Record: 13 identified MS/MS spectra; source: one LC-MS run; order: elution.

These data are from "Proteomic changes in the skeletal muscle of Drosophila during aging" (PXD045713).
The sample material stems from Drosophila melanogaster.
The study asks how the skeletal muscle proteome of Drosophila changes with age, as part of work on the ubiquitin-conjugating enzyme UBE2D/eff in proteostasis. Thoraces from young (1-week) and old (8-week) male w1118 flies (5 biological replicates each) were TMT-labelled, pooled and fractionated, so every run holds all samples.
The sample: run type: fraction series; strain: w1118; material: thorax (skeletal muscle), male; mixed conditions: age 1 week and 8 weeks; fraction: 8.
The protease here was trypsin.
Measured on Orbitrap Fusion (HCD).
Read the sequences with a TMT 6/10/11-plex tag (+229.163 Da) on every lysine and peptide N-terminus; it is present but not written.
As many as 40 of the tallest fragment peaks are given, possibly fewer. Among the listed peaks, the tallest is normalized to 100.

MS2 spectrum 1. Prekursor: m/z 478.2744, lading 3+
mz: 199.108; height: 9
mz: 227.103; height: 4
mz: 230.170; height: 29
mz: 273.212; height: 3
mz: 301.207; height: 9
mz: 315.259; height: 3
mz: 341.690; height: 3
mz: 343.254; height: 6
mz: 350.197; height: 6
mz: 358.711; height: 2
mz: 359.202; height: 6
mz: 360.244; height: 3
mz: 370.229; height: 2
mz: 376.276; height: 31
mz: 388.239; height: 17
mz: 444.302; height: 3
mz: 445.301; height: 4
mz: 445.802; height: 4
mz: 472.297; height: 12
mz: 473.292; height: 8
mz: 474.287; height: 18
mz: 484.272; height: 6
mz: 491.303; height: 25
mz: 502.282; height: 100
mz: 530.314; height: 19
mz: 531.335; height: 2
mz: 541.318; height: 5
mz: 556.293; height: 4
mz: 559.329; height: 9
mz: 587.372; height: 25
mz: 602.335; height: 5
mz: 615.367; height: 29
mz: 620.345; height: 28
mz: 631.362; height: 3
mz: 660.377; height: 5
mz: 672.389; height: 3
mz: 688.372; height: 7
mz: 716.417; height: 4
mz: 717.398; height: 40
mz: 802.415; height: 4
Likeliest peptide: ASNITPEDK, probability 99%
Formula: C56[13C]8H107N13[15N]2O21 | Precursor mass error: +2.7 ppm | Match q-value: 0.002 | Precursor neutral mass: 1431.801 Da | Order not fixed by the main ion series: none
Ions assigned: 376.276 y1, 491.303 y2, 620.345 y3, 717.398 y4, 359.202 y4²⁺, 301.207 b1, 388.239 b2, 502.282 b3, 615.367 b4, 716.417 b5, 473.292 y2-H2O, 602.335 y3-H2O, 350.197 y4-H2O²⁺, 370.229 b2-H2O, 484.272 b3-H2O, 273.212 a1, 360.244 a2, 474.287 a3, 587.372 a4, 199.108 int. TP, 227.103 int. PE, 230.170 tag ion

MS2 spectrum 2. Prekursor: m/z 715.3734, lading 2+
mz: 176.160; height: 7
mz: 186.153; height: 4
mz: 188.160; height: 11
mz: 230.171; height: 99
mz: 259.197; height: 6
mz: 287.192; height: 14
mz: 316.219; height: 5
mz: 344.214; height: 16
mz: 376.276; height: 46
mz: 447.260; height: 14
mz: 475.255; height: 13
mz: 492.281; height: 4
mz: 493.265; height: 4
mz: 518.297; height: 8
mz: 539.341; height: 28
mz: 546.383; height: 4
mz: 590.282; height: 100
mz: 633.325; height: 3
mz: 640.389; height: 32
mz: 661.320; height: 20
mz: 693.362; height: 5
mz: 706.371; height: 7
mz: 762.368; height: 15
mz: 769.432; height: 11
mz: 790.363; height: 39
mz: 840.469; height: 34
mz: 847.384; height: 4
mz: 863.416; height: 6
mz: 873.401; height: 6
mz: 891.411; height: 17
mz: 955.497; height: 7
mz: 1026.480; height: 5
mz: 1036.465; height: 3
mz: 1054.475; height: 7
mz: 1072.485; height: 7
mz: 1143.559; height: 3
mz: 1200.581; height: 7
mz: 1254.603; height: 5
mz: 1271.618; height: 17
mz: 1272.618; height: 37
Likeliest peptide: GGMDAETYK, probability 99%
Formula: C56[13C]8H102N12[15N]2O20S | Precursor mass error: -0.1 ppm | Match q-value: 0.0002 | Precursor neutral mass: 1428.732 Da | Order not fixed by the main ion series: none
Ions assigned: 376.276 y1, 539.341 y2, 640.389 y3, 769.432 y4, 840.469 y5, 955.497 y6, 1143.559 y8, 287.192 b1, 344.214 b2, 475.255 b3, 590.282 b4, 661.320 b5, 790.363 b6, 891.411 b7, 1054.475 b8, 873.401 b7-H2O, 1036.465 b8-H2O, 259.197 a1, 316.219 a2, 447.260 a3, 633.325 a5, 762.368 a6, 863.416 a7, 1026.480 a8, 706.371 precursor-H2O²⁺, 230.171 tag ion

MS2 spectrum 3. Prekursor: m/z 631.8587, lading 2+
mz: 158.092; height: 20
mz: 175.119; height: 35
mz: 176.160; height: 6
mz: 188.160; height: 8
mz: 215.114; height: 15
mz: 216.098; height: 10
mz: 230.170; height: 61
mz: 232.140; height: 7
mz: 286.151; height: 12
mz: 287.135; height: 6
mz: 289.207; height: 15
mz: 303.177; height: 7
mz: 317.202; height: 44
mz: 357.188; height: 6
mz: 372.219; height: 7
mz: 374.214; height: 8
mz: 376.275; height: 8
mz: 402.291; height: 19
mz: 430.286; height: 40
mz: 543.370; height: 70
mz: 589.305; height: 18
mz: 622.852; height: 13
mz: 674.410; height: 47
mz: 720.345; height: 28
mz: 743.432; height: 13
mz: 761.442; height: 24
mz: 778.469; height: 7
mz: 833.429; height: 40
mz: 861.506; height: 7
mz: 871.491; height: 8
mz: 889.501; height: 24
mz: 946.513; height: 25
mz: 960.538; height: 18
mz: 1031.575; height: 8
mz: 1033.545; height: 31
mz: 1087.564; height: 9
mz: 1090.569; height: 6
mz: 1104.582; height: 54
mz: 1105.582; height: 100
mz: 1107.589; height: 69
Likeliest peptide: SILMSQAAGR, probability 99%
Formula: C50[13C]4H96N15[15N]O16S | Precursor mass error: +1.0 ppm | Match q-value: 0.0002 | Precursor neutral mass: 1261.703 Da | Order not fixed by the main ion series: none
Ions assigned: 175.119 y1, 232.140 y2, 303.177 y3, 374.214 y4, 589.305 y6, 720.345 y7, 833.429 y8, 946.513 y9, 317.202 b1, 430.286 b2, 543.370 b3, 674.410 b4, 761.442 b5, 889.501 b6, 960.538 b7, 1031.575 b8, 158.092 y1-NH3, 215.114 y2-NH3, 286.151 y3-NH3, 357.188 y4-NH3, 743.432 b5-H2O, 871.491 b6-H2O, 289.207 a1, 402.291 a2, 861.506 a6, 622.852 precursor-H2O²⁺, 216.098 int. SQ, 287.135 int. SQA, 230.170 tag ion

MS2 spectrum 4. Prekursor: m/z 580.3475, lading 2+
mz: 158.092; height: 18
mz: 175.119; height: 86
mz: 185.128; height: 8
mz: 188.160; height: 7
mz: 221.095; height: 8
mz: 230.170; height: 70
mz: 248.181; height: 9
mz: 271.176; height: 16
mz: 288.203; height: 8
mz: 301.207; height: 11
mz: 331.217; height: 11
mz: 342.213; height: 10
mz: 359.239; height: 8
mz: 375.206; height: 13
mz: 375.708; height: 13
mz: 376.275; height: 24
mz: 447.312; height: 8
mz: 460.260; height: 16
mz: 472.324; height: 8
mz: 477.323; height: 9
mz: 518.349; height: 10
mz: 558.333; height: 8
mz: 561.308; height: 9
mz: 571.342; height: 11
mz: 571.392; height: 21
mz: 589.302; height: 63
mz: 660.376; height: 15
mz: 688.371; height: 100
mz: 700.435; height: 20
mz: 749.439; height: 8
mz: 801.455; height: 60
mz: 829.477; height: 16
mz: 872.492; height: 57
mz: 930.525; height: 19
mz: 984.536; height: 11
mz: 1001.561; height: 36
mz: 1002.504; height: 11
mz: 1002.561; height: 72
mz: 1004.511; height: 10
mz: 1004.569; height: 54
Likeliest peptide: TEEVIALR, probability 99%
Formula: C48[13C]4H91N12[15N]O16 | Precursor mass error: -0.6 ppm | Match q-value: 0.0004 | Precursor neutral mass: 1158.680 Da | Order not fixed by the main ion series: none
Ions assigned: 175.119 y1, 288.203 y2, 359.239 y3, 472.324 y4, 571.392 y5, 700.435 y6, 829.477 y7, 331.217 b1, 460.260 b2, 589.302 b3, 688.371 b4, 801.455 b5, 872.492 b6, 158.092 y1-NH3, 271.176 y2-NH3, 342.213 y3-NH3, 561.308 a3, 660.376 a4, 571.342 precursor-H2O²⁺, 185.128 int. IA, 230.170 tag ion

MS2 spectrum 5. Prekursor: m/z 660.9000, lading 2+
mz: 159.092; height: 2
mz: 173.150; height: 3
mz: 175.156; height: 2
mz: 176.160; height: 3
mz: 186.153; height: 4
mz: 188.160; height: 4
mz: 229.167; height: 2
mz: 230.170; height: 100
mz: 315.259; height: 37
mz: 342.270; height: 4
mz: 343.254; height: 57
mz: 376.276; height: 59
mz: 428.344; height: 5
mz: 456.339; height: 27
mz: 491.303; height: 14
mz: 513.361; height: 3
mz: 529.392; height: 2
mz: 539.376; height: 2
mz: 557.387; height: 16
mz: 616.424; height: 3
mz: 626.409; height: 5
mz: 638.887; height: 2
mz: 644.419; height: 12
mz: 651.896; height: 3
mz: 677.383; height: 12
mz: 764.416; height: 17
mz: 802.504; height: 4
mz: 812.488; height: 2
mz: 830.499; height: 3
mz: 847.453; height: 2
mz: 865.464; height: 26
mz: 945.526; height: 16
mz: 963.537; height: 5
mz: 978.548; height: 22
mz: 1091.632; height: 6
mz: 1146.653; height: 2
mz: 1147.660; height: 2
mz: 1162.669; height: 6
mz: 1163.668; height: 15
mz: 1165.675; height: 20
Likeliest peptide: IITSWDK, probability 99%
Formula: C56[13C]8H103N11[15N]2O16 | Precursor mass error: -0.0 ppm | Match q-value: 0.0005 | Precursor neutral mass: 1319.785 Da | Order not fixed by the main ion series: none
Ions assigned: 376.276 y1, 491.303 y2, 677.383 y3, 764.416 y4, 865.464 y5, 978.548 y6, 343.254 b1, 456.339 b2, 557.387 b3, 644.419 b4, 830.499 b5, 945.526 b6, 847.453 y5-H2O, 539.376 b3-H2O, 626.409 b4-H2O, 812.488 b5-H2O, 315.259 a1, 428.344 a2, 529.392 a3, 616.424 a4, 802.504 a5, 651.896 precursor-H2O²⁺, 159.092 W immonium, 230.170 tag ion

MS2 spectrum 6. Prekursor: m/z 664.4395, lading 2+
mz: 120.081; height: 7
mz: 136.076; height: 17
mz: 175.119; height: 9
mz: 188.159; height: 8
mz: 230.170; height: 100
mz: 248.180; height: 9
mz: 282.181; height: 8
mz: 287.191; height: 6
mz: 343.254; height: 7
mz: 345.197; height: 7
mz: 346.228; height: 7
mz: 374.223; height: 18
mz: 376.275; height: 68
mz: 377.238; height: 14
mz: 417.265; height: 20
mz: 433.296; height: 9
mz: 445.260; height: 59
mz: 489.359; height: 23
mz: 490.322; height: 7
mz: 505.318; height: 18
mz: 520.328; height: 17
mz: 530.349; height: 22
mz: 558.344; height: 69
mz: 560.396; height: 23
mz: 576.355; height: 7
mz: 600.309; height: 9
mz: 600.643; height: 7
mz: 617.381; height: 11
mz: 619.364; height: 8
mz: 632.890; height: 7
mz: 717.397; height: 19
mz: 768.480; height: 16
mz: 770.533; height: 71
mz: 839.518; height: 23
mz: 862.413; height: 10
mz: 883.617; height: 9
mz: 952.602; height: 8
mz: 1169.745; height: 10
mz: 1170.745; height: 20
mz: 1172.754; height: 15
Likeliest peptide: GSALPLAIK, probability 99%
Formula: C56[13C]8H112N12[15N]2O15 | Precursor mass error: +0.3 ppm | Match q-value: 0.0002 | Precursor neutral mass: 1326.864 Da | Order not fixed by the main ion series: P5-L6
Ions assigned: 376.275 y1, 489.359 y2, 560.396 y3, 770.533 y5, 883.617 y6, 287.191 b1, 374.223 b2, 445.260 b3, 558.344 b4, 768.480 b6, 839.518 b7, 952.602 b8, 346.228 a2, 417.265 a3, 530.349 a4, 282.181 int. ALP, 230.170 tag ion

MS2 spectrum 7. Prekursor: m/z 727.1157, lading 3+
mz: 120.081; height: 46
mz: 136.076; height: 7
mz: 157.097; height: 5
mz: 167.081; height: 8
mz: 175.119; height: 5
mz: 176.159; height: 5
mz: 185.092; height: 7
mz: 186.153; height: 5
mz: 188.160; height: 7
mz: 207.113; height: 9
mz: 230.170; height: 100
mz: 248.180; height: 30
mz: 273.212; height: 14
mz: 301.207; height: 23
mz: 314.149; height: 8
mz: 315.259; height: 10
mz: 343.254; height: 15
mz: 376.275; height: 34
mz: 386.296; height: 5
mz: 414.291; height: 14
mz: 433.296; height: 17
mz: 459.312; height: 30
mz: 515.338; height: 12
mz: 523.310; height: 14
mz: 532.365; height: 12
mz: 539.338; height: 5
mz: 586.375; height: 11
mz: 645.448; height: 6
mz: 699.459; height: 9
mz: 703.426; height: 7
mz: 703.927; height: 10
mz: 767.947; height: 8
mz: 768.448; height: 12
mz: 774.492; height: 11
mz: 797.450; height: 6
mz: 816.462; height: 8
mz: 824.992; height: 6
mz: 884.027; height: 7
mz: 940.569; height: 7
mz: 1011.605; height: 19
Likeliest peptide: AITALSFKDEIVGK, probability 99%
Formula: C92[13C]12H174N19[15N]3O27 | Precursor mass error: +0.9 ppm | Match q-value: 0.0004 | Precursor neutral mass: 2178.325 Da | Order not fixed by the main ion series: S6-D9
Ions assigned: 376.275 y1, 433.296 y2, 532.365 y3, 645.448 y4, 774.492 y5, 301.207 b1, 414.291 b2, 515.338 b3, 586.375 b4, 699.459 b5, 703.426 b9²⁺, 767.947 b10²⁺, 273.212 a1, 386.296 a2, 120.081 F immonium, 230.170 tag ion, 703.927 b9²⁺ iso1, 768.448 b10²⁺ iso1

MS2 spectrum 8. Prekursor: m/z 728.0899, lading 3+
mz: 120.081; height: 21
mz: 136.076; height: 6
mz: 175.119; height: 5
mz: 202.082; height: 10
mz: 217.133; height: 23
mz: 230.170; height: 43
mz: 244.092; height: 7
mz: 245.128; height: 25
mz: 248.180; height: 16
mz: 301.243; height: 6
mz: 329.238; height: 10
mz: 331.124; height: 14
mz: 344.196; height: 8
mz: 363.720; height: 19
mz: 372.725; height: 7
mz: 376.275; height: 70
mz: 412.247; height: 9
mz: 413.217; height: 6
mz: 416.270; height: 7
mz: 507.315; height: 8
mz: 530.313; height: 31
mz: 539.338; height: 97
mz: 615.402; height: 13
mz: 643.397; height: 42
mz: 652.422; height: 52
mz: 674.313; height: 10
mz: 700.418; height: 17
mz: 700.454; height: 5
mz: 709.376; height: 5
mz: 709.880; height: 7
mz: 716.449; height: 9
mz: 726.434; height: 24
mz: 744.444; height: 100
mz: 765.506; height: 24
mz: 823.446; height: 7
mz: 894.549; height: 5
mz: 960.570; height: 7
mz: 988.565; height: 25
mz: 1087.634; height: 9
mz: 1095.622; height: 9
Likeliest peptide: VSNLTPFVSNELLYK, probability 99%
Formula: C96[13C]8H166N20[15N]2O28 | Precursor mass error: +1.3 ppm | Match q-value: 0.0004 | Precursor neutral mass: 2181.248 Da | Order not fixed by the main ion series: P6-F7, S9-N10
Ions assigned: 376.275 y1, 539.338 y2, 652.422 y3, 765.506 y4, 894.549 y5, 1095.622 y7, 329.238 b1, 416.270 b2, 530.313 b3, 643.397 b4, 744.444 b5, 988.565 b7, 1087.634 b8, 726.434 b5-H2O, 301.243 a1, 615.402 a4, 716.449 a5, 960.570 a7, 202.082 int. SN, 217.133 int. PF-CO, 244.092 int. NE, 245.128 int. PF, 331.124 int. SNE, 344.196 int. PFV, 674.313 int. PFVSNE, 120.081 F immonium, 136.076 Y immonium, 230.170 tag ion

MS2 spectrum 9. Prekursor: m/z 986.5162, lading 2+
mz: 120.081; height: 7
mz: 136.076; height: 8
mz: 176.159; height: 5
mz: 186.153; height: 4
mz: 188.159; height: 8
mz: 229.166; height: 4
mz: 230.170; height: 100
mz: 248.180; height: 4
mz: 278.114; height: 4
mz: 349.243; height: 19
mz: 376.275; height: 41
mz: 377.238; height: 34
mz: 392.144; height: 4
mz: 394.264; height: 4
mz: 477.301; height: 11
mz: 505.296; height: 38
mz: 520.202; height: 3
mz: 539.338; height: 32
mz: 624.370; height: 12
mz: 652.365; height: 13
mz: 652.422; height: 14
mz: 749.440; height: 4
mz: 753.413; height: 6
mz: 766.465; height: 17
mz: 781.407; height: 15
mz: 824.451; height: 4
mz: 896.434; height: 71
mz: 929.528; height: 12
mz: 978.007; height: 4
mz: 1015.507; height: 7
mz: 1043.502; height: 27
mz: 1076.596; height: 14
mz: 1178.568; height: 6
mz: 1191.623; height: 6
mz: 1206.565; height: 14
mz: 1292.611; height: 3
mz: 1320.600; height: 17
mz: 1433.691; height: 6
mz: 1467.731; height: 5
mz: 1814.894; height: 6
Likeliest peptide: FQFEDFYNLYK, probability 99%
Formula: C91[13C]8H136N16[15N]2O24 | Precursor mass error: -0.3 ppm | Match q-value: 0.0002 | Precursor neutral mass: 1971.018 Da | Order not fixed by the main ion series: none
Ions assigned: 376.275 y1, 539.338 y2, 652.422 y3, 766.465 y4, 929.528 y5, 1076.596 y6, 1191.623 y7, 1467.731 y9, 377.238 b1, 505.296 b2, 652.365 b3, 781.407 b4, 896.434 b5, 1043.502 b6, 1206.565 b7, 1320.600 b8, 1433.691 b9, 749.440 y4-NH3, 349.243 a1, 477.301 a2, 624.370 a3, 753.413 a4, 1015.507 a6, 1178.568 a7, 1292.611 a8, 978.007 precursor-NH3²⁺, 278.114 int. YN, 392.144 int. FED, 520.202 int. QFED, 120.081 F immonium, 136.076 Y immonium, 230.170 tag ion

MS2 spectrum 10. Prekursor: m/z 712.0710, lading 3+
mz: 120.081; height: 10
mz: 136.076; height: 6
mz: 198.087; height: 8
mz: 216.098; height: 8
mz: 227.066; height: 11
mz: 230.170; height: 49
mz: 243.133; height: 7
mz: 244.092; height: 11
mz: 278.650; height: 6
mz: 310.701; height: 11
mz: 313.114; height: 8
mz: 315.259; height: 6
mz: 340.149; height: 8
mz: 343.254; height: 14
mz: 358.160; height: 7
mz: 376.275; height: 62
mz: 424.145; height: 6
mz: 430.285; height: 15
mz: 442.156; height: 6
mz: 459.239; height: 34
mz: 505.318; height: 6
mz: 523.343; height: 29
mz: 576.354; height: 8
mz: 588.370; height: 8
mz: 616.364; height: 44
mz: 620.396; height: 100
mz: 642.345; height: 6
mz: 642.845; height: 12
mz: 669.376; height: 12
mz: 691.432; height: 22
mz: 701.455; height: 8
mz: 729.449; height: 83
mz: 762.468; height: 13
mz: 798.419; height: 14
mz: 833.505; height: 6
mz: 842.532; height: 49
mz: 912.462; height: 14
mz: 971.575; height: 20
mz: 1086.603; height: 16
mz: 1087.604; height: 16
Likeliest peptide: LSWIIEDQSAAAPFK, probability 99%
Formula: C94[13C]8H158N20[15N]2O27 | Precursor mass error: +1.7 ppm | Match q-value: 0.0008 | Precursor neutral mass: 2133.191 Da | Order not fixed by the main ion series: Q8-S9
Ions assigned: 376.275 y1, 523.343 y2, 620.396 y3, 310.701 y3²⁺, 691.432 y4, 762.468 y5, 833.505 y6, 343.254 b1, 430.285 b2, 616.364 b3, 729.449 b4, 842.532 b5, 971.575 b6, 1086.603 b7, 315.259 a1, 588.370 a3, 701.455 a4, 198.087 int. QS-H2O, 216.098 int. QS, 243.133 int. IE, 244.092 int. DQ, 340.149 int. IED-H2O, 358.160 int. IED, 120.081 F immonium, 230.170 tag ion, 1087.604 b7 iso1

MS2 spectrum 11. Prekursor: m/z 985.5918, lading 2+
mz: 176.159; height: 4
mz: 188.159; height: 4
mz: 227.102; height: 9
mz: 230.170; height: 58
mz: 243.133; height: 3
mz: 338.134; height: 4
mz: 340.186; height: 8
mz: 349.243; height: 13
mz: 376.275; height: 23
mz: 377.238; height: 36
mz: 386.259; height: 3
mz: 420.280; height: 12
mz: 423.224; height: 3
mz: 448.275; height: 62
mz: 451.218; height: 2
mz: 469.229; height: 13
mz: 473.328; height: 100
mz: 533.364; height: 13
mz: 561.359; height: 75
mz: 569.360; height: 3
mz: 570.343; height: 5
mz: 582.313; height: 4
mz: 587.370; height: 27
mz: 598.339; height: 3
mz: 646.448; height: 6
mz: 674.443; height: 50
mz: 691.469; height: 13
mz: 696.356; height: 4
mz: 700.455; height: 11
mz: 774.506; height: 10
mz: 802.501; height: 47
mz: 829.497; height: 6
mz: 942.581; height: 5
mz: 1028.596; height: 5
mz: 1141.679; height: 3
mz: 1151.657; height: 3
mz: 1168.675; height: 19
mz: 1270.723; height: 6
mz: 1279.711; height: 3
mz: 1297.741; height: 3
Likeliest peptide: FALLQPELEINPK, probability 99%
Formula: C87[13C]8H154N18[15N]2O24 | Precursor mass error: +1.9 ppm | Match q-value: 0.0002 | Precursor neutral mass: 1969.169 Da | Order not fixed by the main ion series: P6-E7
Ions assigned: 376.275 y1, 473.328 y2, 587.370 y3, 700.455 y4, 829.497 y5, 942.581 y6, 1168.675 y8, 377.238 b1, 448.275 b2, 561.359 b3, 674.443 b4, 802.501 b5, 1028.596 b7, 1141.679 b8, 1270.723 b9, 569.360 y3-H2O, 570.343 y3-NH3, 1151.657 y8-NH3, 1279.711 y9-NH3, 349.243 a1, 420.280 a2, 533.364 a3, 646.448 a4, 774.506 a5, 227.102 int. PE, 243.133 int. EL, 340.186 int. PEL, 469.229 int. PELE, 582.313 int. PELEI, 696.356 int. PELEIN, 230.170 tag ion

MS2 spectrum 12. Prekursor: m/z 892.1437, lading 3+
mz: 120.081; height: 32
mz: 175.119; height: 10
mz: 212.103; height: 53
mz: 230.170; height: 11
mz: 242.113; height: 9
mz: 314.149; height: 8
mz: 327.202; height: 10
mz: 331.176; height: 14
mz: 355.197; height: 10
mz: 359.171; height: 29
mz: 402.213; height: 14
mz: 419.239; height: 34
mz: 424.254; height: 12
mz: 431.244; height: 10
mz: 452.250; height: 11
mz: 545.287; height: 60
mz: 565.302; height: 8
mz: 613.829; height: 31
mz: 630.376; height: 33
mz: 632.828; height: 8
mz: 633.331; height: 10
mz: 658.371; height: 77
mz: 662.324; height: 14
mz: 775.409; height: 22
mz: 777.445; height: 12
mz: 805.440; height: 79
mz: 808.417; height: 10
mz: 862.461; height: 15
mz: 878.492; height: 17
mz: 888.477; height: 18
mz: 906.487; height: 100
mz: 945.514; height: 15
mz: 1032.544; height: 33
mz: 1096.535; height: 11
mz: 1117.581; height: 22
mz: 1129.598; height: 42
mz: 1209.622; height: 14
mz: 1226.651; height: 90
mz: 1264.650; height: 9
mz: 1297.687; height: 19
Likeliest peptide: SNNIFTPNFLAPPSGIINEPFR, probability 99%
Formula: C121[13C]4H189N30[15N]O34 | Precursor mass error: -0.9 ppm | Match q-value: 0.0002 | Precursor neutral mass: 2673.409 Da | Order not fixed by the main ion series: S1-N2, P7-N8, G15-I16, N18-E19, P20-F21
Ions assigned: 175.119 y1, 419.239 y3, 662.324 y5, 775.409 y6, 945.514 y8, 1032.544 y9, 1129.598 y10, 565.302 y10²⁺, 1226.651 y11, 613.829 y11²⁺, 1297.687 y12, 431.244 b2, 545.287 b3, 658.371 b4, 805.440 b5, 906.487 b6, 1117.581 b8, 1264.650 b9, 402.213 y3-NH3, 1209.622 y11-NH3, 630.376 a4, 777.445 a5, 878.492 a6, 212.103 int. PN, 242.113 int. PSG, 355.197 int. PSGI, 359.171 int. PNF, 452.250 int. PPSGI, 120.081 F immonium, 230.170 tag ion

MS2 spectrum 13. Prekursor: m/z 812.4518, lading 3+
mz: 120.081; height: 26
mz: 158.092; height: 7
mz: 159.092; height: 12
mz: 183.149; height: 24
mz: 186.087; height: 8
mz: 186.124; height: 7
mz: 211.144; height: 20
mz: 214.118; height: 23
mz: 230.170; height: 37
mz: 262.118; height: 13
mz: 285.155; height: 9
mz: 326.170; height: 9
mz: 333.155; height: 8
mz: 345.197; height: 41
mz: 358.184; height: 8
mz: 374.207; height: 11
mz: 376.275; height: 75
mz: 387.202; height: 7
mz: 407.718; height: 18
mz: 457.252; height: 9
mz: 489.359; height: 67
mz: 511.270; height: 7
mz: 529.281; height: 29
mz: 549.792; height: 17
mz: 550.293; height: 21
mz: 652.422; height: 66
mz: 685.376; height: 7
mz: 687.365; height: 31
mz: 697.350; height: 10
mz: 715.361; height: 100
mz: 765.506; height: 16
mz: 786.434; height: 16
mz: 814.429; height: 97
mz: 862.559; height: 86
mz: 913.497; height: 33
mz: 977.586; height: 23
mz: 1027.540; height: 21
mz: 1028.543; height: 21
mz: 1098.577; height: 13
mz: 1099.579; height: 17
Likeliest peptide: DPSWVVNAFNVDPLYLK, probability 99%
Formula: C110[13C]8H177N23[15N]2O30 | Precursor mass error: +1.4 ppm | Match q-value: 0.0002 | Precursor neutral mass: 2434.334 Da | Order not fixed by the main ion series: P2-S3, F9-V11
Ions assigned: 376.275 y1, 489.359 y2, 652.422 y3, 765.506 y4, 862.559 y5, 977.586 y6, 345.197 b1, 529.281 b3, 715.361 b4, 814.429 b5, 913.497 b6, 1027.540 b7, 1098.577 b8, 511.270 b3-H2O, 697.350 b4-H2O, 687.365 a4, 786.434 a5, 158.092 int. NA-CO, 183.149 int. PL-CO, 186.087 int. NA, 186.124 int. VN-CO, 211.144 int. PL, 214.118 int. VN, 262.118 int. FN, 285.155 int. VNA, 326.170 int. DPL, 333.155 int. NAF, 374.207 int. PLY, 120.081 F immonium, 159.092 W immonium, 230.170 tag ion, 1028.543 b7 iso1, 1099.579 b8 iso1